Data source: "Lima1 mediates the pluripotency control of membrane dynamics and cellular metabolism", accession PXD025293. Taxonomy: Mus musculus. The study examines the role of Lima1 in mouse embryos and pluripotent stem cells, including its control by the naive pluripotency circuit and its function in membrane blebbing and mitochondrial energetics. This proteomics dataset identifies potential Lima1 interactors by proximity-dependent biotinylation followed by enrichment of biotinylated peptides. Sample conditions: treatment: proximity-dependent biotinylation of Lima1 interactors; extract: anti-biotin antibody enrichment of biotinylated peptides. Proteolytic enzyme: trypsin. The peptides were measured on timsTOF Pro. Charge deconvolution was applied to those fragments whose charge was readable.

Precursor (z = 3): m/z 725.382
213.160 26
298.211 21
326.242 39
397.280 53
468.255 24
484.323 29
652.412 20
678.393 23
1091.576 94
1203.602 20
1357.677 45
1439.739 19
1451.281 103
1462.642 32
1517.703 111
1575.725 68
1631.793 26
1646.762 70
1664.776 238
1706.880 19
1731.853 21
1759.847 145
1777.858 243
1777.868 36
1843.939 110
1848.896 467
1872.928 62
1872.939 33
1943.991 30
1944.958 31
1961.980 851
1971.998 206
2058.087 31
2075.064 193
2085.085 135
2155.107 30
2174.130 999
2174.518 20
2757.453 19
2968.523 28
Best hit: VLLALFC(cam)HEPC(cam)RPLHQLA (firm)
Formula: C98H156N28O24S2 | Bonds covered: 13 of 17 | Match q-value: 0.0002 | Source protein: Transcription intermediary factor 1-beta (Trim28, Q62318) | Protein positions: 707-724 | Protein's organism: Mus musculus | Stretches of unproven order: H8-E9, P10-R12, P13-L14
Fragment matches:
213.160 26 b2
298.211 21 internal LLA
326.242 39 b3
397.280 53 b4
468.255 24 y4
484.323 29 unassigned
652.412 20 unassigned
678.393 23 y6
1091.576 94 y9
1203.602 20 y10-NH3
1357.677 45 y11
1439.739 19 unassigned
1451.281 103 unassigned
1462.642 32 unassigned
1517.703 111 y12
1575.725 68 unassigned
1631.793 26 unassigned
1646.762 70 y13-H2O
1664.776 238 y13
1706.880 19 b14
1731.853 21 unassigned
1759.847 145 y14-H2O
1777.858 243 y14
1777.868 36 unassigned
1843.939 110 b15
1848.896 467 y15
1872.928 62 unassigned
1872.939 33 unassigned
1943.991 30 unassigned
1944.958 31 y16-NH3
1961.980 851 y16
1971.998 206 b16
2058.087 31 unassigned
2075.064 193 y17
2085.085 135 b17
2155.107 30 unassigned
2174.130 999 precursor
2174.518 20 unassigned
2757.453 19 unassigned
2968.523 28 unassigned